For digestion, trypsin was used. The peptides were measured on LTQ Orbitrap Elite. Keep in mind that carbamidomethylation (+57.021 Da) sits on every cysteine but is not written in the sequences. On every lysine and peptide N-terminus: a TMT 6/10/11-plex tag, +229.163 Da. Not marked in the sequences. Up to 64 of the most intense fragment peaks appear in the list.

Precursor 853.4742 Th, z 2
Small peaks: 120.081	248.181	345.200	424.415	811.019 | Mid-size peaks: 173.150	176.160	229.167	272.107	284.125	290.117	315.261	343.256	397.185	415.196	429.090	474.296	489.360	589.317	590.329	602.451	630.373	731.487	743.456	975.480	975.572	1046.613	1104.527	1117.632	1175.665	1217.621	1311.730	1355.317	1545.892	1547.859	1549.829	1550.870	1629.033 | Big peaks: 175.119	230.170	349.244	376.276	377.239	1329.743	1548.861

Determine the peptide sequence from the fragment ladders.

Charge 2+ and m/z 853.4742 put the neutral mass of the precursor at 1704.934 Da.

y series, C-terminal end first, starting from the mass of water plus a proton (19.018):
y1 376.276: +357.258 = K(+229.16)
y2 489.360: +113.084 = L/I
y3 602.451: +113.091 = L/I
y4 731.487: +129.036 = E
y6 975.572: +244.085 = possibly D + E, or M(+15.99) + P
y7 1046.613: +71.041 = A
y8 1117.632: +71.019 = A
Last y -> MH+ (whole peptide): 588.31 = residues left unassigned

The b series goes from the N-terminus, and its starting value is a proton (1.007):
b1 377.239: +376.232 = F with the terminal +229.16
b2 474.296: +97.057 = P
b3 589.317: +115.021 = D
b ion 975.480: +386.163 = residues left unassigned

These singly charged ions give only part of the sequence: FPDAA<gap 244.085>ELLK. Each L may be isoleucine.

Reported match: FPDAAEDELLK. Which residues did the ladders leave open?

244.085: ED, 244.070 by calculation
Total: 1704.934 Da calculated, 1704.934 Da from the precursor.

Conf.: 0.99
Assigned peaks: immonium F at 120.08 | intact tag at 230.17 | internal-PDA at 284.13 | a1 at 349.24 | y1 at 376.28 | b1 at 377.24 | b2 at 474.30 | y2 at 489.36 | b3 at 589.32 | y3 at 602.45 | y4 at 731.49 | b7 at 975.48 | y6 at 975.57 | y7 at 1046.61 | y8 at 1117.63